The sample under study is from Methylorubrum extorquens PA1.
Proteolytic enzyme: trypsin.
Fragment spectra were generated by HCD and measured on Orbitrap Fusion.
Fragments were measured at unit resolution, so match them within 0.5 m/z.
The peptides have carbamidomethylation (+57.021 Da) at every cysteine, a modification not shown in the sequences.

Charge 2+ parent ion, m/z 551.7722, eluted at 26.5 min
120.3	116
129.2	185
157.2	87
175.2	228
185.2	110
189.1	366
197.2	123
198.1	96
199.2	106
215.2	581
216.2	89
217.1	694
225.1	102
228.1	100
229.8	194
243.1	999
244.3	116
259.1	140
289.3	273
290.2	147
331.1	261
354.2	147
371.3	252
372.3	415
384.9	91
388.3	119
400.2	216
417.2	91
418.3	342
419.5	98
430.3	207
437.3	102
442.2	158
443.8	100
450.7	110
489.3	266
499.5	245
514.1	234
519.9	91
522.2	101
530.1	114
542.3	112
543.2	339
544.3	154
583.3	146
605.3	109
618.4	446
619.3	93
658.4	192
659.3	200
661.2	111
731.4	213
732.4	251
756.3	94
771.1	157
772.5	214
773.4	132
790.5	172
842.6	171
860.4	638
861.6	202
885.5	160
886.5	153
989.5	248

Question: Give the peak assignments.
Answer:
m/z 175.2: y1 +R
m/z 289.3: y2 +N
m/z 418.3: y3 +E
m/z 489.3: y4 +A
m/z 618.4: y5 +E
m/z 731.4: y6 +L
m/z 860.4: y7 +E
m/z 989.5: y8 +E
m/z 243.1: b2 +IE
m/z 372.3: b3 +E
m/z 157.2: y1-H2O
m/z 400.2: y3-H2O
m/z 225.1: b2-H2O
m/z 354.2: b3-H2O
m/z 215.2: a2
m/z 543.2: precursor-H2O++
m/z 619.3: y5 isotope
m/z 861.6: y7 isotope

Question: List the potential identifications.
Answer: IEELEAENR (confidence 99%)

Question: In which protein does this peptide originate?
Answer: histidine kinase (TK0001_3029, A0A2N9AQJ6), residues 10 to 18; it is shared, with other genes numbering 2.

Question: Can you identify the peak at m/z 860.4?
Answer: Peak at m/z 860.4, assigned y7: the last 7 residues (ELEAENR), charge 1+.

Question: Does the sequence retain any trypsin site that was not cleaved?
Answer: There are none.

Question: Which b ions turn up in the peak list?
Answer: b2 and b3.